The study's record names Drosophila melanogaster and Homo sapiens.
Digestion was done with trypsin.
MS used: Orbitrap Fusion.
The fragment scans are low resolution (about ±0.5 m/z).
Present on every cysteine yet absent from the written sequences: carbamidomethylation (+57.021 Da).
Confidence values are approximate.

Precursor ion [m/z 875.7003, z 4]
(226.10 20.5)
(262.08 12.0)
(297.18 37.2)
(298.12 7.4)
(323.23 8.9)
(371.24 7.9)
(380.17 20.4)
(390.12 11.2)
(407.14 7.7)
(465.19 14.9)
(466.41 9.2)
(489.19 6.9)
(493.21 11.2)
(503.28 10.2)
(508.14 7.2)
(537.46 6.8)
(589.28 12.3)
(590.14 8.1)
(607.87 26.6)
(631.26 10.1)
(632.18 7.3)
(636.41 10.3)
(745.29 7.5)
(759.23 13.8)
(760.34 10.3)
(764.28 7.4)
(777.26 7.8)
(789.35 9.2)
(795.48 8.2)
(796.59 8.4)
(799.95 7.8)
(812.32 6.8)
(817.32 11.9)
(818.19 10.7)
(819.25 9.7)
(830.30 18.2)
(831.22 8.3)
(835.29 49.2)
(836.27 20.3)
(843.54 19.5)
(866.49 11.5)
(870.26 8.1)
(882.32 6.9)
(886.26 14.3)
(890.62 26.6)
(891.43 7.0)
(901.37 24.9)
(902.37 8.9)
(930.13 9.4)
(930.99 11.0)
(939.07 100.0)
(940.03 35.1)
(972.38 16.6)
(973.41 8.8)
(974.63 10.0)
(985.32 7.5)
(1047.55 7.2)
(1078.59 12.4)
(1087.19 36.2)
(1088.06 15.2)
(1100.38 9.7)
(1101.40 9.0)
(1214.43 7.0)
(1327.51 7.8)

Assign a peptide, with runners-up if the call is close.
* AGPGPQQQAPPQGIPQAPPPTQQQQAAAQQLQSR	near certain, 99%

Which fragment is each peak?
226.10 → b3
262.08 → y2
380.17 → b5 or y6++
390.12 → y3
503.28 → y4
508.14 → b6
607.87 → b13++
631.26 → y5
759.23 → y6
764.28 → b8
817.32 → b9-H2O
830.30 → y7
831.22 → y7 isotope
835.29 → b9
836.27 → b9 isotope
890.62 → y16++
901.37 → y8
902.37 → y8 isotope
939.07 → y17++
972.38 → y9
973.41 → y9 isotope
974.63 → y18++
1087.19 → y20++
1100.38 → y10
1214.43 → b13
1327.51 → b14

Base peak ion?
Assignment for m/z 939.07: y17++, i.e. the last 17 residues (PPPTQQQQAAAQQLQSR), charge 2+.

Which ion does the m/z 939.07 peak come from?
The ion y17++ accounts for m/z 939.07: the last 17 residues (PPPTQQQQAAAQQLQSR), charge 2+.